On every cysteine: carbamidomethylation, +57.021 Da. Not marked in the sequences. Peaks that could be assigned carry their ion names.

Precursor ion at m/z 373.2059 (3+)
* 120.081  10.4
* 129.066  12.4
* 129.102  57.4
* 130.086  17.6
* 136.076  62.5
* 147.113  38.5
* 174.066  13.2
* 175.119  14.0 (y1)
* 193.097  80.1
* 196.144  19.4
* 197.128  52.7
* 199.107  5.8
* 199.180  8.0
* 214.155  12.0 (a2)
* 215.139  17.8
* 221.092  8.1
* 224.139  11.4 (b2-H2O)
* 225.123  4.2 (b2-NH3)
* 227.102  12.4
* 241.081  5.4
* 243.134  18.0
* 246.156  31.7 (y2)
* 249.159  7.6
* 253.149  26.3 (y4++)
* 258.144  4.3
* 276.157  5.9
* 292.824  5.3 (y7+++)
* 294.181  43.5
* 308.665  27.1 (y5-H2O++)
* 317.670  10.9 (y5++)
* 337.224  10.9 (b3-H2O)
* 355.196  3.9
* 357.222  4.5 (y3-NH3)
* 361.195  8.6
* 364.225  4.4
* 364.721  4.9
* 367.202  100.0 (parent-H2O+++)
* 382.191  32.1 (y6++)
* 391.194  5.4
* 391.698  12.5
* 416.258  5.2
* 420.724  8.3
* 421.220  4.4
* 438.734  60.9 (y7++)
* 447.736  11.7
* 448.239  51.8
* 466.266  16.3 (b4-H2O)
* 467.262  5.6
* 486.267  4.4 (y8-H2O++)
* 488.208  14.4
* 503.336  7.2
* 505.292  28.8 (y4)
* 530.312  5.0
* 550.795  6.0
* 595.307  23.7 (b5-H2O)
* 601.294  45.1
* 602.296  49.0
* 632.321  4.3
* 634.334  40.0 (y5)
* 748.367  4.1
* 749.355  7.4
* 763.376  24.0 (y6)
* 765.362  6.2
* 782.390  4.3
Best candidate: QILEEMKAR
Chance of being right: 0.99
Modifications: none
Neutral mass: 1116.596 Da
Residues the ladder does not order: Q1-I2, M6-K7

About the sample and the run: Recorded for this sample: run type: standard. These are HCD spectra. No biological sample was used; the peptides were synthesised.